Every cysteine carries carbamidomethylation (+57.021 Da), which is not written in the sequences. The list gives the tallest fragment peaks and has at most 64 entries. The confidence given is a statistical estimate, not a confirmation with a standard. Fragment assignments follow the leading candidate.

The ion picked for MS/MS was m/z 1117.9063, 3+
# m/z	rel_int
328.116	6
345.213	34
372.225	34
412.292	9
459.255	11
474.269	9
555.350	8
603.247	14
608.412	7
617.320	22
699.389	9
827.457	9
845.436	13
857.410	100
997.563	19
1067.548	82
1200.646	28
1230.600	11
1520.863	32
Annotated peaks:
  372.23 y3
  459.26 y4
  617.32 y6
  827.46 b9
  845.44 y8
  997.56 b11
  1200.65 y11
Rank 1: VLAGSTANIAVPLDGIDADGDSVELIDIASSPQK (confidence 0.60)
Neutral mass: 3350.697 Da
Probable second peptide in the scan: KLGIPVIGILDTNADPDDFQYPIPGNDDAIR [z=3] - b4 412.29, y4 474.27, b6 608.41, y8 857.41, y10 1067.55, y11 1230.60, b15 1520.86

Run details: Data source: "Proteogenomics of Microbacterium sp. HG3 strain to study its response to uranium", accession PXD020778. The sample was obtained from Microbacterium sp. Conditions of this sample: strain: HG3. Cleavage enzyme: trypsin. MS used: Q Exactive HF.